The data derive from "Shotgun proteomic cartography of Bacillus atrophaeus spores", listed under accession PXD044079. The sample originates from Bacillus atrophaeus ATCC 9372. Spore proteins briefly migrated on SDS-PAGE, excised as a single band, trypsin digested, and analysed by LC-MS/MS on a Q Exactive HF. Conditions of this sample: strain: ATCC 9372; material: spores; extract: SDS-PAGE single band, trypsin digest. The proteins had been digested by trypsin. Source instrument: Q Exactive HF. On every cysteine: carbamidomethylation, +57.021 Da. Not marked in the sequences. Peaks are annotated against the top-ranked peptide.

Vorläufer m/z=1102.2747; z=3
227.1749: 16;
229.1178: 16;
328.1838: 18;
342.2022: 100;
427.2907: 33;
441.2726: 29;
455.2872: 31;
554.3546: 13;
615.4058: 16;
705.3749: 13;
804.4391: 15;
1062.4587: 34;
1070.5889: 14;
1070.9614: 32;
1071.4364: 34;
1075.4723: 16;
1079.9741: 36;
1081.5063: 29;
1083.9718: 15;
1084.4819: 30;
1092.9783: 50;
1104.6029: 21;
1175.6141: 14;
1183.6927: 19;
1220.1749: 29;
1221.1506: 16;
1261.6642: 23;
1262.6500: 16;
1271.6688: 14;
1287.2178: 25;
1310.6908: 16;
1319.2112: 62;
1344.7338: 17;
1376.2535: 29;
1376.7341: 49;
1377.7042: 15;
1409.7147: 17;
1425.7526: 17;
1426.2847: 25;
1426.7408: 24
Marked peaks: 615.41: y5 | 1183.69: y11 | 1220.17: y22++ | 1319.21: y24++ +PT | 1425.75: y26++ +VN | 227.17: b2 +LI | 342.20: b3 +D | 455.29: b4 +I | 554.35: b5 +V | 1261.66: y23-H2O++ | 1287.22: y24-CH4SO++ | 1310.69: y24-NH3++ | 1175.61: b11-NH3 | 427.29: a4 | 328.18: int DIV | 441.27: int IDIV
Top candidate: LIDIVNPTPQTVDALM(ox)RLDLPSGVDIEIKL (fairly confident)
PTMs: oxidation on M16
Monoisotopic mass: 3303.8000 Da
Error: +0.7 ppm
Intensity explained: 44%
Bonds covered: 8 of 29
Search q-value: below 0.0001
Protein match: Small ribosomal subunit protein uS10 (rpsJ, A0ABM5M3P4)
Location: 73-102
Organism: Bacillus atrophaeus
Precursor neutral mass: 3303.802 Da